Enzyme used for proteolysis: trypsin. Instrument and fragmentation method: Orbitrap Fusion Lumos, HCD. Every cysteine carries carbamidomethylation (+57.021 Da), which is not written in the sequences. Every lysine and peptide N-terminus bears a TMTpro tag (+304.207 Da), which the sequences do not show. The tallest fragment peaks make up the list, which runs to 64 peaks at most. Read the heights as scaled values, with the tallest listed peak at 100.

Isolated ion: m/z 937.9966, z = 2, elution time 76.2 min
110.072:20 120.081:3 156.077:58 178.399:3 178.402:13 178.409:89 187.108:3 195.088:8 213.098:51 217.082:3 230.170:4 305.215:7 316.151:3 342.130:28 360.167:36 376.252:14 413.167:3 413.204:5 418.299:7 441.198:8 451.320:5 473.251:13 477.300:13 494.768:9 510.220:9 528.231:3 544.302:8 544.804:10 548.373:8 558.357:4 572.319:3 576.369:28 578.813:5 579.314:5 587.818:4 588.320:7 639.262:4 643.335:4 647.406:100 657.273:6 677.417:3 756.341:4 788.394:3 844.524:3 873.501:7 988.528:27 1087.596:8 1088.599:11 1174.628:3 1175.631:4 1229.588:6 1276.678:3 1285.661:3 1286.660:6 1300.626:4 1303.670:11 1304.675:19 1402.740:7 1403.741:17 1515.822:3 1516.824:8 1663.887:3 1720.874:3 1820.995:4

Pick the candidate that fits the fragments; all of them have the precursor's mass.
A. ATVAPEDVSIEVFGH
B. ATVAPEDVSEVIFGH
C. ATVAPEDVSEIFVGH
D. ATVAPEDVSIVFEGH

ATVAPEDVSEVIFGH, choice B.

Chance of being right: 99%
Fragment annotation: imm H at 110.072 | imm F at 120.081 | y1 at 156.077 | internal VS at 187.108 | y2-H2O at 195.088 | y2 at 213.098 | internal SE at 217.082 | tag ion at 305.215 | internal VSE at 316.151 | internal PED at 342.130 | y3 at 360.167 | b1 at 376.252 | internal APED at 413.167 | internal PEDV at 441.198 | y4 at 473.251 | b2 at 477.300 | internal PEDVS at 528.231 | a3 at 548.373 | b3-H2O at 558.357 | y5 at 572.319 | b3 at 576.369 | b4 at 647.406 | internal PEDVSE at 657.273 | y7 at 788.394 | b6 at 873.501 | b7 at 988.528 | b8 at 1087.596 | b8+i at 1088.599 | b9 at 1174.628 | b9+i at 1175.631 | b10-H2O at 1285.661 | b10 at 1303.670 | b11 at 1402.740 | b12 at 1515.822